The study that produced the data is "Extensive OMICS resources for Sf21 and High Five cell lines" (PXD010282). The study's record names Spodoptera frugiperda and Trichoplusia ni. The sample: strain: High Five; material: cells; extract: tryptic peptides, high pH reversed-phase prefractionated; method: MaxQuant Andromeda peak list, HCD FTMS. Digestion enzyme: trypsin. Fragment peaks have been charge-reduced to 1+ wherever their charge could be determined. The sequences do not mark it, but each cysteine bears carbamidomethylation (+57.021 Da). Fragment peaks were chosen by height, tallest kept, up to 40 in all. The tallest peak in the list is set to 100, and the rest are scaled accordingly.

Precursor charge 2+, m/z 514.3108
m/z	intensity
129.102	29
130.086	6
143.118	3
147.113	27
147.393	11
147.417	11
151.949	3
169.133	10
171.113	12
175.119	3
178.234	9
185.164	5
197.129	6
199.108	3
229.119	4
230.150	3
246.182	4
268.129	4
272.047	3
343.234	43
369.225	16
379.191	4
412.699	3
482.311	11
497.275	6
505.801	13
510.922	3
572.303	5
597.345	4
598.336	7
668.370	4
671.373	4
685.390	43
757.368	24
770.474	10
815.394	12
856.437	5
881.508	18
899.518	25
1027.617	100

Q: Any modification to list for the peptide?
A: None to report.

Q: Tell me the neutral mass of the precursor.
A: The neutral mass is 1026.607 Da, from (m/z − 1.00728) × 2.

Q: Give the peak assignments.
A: 129.102 y1-H2O+, 130.086 y1-NH3+, 147.113 y1+, 230.150 a2+, 246.182 y2+, 343.234 y3+, 505.801 p-NH3++, 572.303 b5+, 685.390 b6+, 770.474 y7+, 881.508 b8+, 899.518 y8+, 1027.617 p+

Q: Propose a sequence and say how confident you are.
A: KENSLLPVK
Chance of being right: 0.99